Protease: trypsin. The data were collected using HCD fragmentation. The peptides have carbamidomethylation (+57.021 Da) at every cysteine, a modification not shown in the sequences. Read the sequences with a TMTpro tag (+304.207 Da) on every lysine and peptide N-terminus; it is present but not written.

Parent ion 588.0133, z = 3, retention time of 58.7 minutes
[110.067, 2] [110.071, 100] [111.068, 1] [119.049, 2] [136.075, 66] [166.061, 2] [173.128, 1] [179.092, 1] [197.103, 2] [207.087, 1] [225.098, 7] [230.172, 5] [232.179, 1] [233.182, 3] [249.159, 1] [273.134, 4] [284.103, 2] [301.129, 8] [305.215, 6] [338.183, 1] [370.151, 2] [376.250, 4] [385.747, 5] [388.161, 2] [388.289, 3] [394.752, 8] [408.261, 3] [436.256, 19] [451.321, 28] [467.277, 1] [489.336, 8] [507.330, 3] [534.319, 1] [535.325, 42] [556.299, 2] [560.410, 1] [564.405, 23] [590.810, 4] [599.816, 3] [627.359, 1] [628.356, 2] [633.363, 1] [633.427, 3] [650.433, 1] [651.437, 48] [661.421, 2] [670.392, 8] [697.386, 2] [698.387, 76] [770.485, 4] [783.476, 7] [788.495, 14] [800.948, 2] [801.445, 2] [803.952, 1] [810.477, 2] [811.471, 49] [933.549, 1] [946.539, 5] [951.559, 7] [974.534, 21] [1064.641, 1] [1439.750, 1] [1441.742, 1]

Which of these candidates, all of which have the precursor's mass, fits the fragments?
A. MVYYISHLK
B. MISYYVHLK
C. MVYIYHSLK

(C)

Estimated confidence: confident
Fragment ions:
ion	m/z
Imm-H	110.071
Imm-Y	136.075
internal HS-CO	197.103
internal HS-H2O	207.087
internal HS	225.098
internal YH-CO	273.134
internal YH	301.129
whole tag	305.215
internal HSL	338.183
internal YHS-H2O	370.151
y4-H2O++	385.747
internal YHS	388.161
y4++	394.752
a1	408.261
b1	436.256
y1	451.321
y5-H2O++	467.277
a2	507.330
b2	535.325
b6++	556.299
y2	564.405
b7-H2O++	590.810
b7++	599.816
y3-H2O	633.427
y3	651.437
a3	670.392
b3	698.387
y4-H2O	770.485
a4	783.476
y4	788.495
b4	811.471
y5-H2O	933.549
a5	946.539
y5	951.559
b5	974.534
y6	1064.641